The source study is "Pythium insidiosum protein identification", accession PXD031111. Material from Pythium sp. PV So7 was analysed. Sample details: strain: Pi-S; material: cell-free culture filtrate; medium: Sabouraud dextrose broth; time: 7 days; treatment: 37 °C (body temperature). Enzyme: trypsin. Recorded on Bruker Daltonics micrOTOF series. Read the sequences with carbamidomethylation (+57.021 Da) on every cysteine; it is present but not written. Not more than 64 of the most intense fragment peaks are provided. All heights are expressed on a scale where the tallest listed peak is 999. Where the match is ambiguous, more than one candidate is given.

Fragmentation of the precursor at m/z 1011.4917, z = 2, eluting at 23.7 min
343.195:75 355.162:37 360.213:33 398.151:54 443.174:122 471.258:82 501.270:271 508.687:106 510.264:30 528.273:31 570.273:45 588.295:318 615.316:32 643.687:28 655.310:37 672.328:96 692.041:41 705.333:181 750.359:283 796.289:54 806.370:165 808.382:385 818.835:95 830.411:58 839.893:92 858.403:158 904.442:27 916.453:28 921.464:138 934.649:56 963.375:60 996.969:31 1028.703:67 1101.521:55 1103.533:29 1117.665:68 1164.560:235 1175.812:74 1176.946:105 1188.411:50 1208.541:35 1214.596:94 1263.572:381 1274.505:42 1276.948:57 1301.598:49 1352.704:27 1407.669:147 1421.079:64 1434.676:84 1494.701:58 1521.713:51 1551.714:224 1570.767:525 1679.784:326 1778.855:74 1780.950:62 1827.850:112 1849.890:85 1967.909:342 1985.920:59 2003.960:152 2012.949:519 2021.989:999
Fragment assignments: 501.27 y4, 588.30 y5, 808.38 y7, 921.46 y8, 1164.56 y10, 1407.67 y12, 1494.70 y13, 1551.71 y14, 1679.78 y15, 1778.86 y16, 1849.89 y17, 343.20 b4, 471.26 b5, 528.27 b6, 615.32 b7, 672.33 b8, 858.40 b9, 1101.52 b11, 1214.60 b12, 1434.68 b14, 1521.71 b15, 904.44 y8-NH3, 916.45 y17-H2O++, 510.26 b6-H2O, 655.31 b8-NH3, 830.41 a9, 355.16 PEQ internal
Peptide: TAAVQGSGWGWLGYSPEQK - 99%
Modifications: none
Molecular formula: C92H132N24O28
Precursor mass error: +2.3 ppm
Explained intensity: 38%
Cleavages seen: 12 of 18
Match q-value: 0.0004
Source protein: Superoxide dismutase (P43SY_008693, A0AAD5M0Y3)
Location: 144-162
Neutral mass: 2020.969 Da